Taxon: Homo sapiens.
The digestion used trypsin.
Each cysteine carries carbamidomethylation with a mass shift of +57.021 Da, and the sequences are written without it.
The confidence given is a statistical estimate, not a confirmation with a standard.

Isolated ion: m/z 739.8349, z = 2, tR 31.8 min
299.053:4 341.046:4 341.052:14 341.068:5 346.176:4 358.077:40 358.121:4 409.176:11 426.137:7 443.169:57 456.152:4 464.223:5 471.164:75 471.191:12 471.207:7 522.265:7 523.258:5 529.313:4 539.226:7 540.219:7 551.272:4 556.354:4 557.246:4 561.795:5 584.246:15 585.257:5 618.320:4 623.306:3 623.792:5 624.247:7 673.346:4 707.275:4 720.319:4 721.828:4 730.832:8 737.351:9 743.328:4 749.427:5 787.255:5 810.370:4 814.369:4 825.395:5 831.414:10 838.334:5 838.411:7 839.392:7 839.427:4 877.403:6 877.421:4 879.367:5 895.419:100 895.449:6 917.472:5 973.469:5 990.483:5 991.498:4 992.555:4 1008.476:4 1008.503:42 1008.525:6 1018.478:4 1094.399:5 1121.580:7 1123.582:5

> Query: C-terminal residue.
K, that is, lysine.

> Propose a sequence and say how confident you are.
#1 Y[+79.9663]NILGTNTIM[+15.9949]DK, probability 99%

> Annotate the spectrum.
ion	m/z
b2-NH3	341.052
b2	358.077
y3	409.176
a3	443.169
b3	471.164
y4	522.265
b4	584.246
y11++	618.320
y5	623.306
b5-NH3	624.247
y6-NH3	720.319
p-H2O++	730.832
y6	737.351
y8-H2O	877.403
y8	895.419
y9-H2O	990.483
y9	1008.503
y10	1121.580

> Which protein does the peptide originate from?
Heterogeneous nuclear ribonucleoprotein U (HNRNPU, Q00839), residues 525 to 536.

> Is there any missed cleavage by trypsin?
No.

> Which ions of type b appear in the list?
b2, b3 and b4.

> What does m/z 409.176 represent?
The signal at m/z 409.176 is annotated y3: the last 3 residues (MDK), charge 1+.